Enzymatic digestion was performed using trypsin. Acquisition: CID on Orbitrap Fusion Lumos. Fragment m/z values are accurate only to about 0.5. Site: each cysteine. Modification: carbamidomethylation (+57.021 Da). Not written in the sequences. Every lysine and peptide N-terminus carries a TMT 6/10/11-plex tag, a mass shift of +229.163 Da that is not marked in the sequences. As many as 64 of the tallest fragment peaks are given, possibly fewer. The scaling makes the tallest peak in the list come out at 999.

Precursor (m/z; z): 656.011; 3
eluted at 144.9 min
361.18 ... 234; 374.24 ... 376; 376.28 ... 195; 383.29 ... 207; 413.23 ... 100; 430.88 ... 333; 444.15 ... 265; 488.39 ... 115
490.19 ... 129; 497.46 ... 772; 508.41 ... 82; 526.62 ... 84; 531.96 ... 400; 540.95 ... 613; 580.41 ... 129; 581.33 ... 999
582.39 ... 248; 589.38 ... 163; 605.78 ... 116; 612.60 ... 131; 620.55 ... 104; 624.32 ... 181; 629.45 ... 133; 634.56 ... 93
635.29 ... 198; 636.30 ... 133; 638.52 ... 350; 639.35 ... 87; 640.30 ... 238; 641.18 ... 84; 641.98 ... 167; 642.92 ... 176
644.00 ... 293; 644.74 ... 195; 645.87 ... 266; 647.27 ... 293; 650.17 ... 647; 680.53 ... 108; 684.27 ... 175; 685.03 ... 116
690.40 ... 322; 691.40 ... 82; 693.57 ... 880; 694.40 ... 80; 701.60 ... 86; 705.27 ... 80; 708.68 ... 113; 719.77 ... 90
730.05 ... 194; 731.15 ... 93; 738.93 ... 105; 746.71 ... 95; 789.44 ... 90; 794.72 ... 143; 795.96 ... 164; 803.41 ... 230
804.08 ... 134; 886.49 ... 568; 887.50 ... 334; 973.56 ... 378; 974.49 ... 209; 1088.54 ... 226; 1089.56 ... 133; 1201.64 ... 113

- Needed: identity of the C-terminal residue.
  R, that is, arginine.

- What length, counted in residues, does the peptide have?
  15 residues in total.

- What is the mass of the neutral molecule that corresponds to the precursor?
  1965.011 Da; that is (m/z − 1.00728) times 3.

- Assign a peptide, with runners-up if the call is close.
  VDHPSLDSPVTVEWR, 99%

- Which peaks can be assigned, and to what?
  361.18 y2
490.19 y3
690.40 y5
789.44 y6
886.49 y7
973.56 y8
1088.54 y9
1201.64 y10
644.74 y11²⁺
693.57 y12²⁺
581.33 b3
383.29 b5²⁺
497.46 b7²⁺
540.95 b8²⁺
738.93 b12²⁺
803.41 b13²⁺
488.39 b7-H2O²⁺
531.96 b8-H2O²⁺
580.41 b9-H2O²⁺
680.53 b11-H2O²⁺
730.05 b12-H2O²⁺
444.15 b2 or y7²⁺
589.38 y4 or b9²⁺
650.17 p-H2O³⁺
582.39 b3 M+1
691.40 y5 M+1
887.50 y7 M+1
974.49 y8 M+1
1089.56 y9 M+1

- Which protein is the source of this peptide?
  MHC class II antigen (RT1-Bu beta, Q70RH8), residues 185 to 199; it is shared, with other genes numbering 1.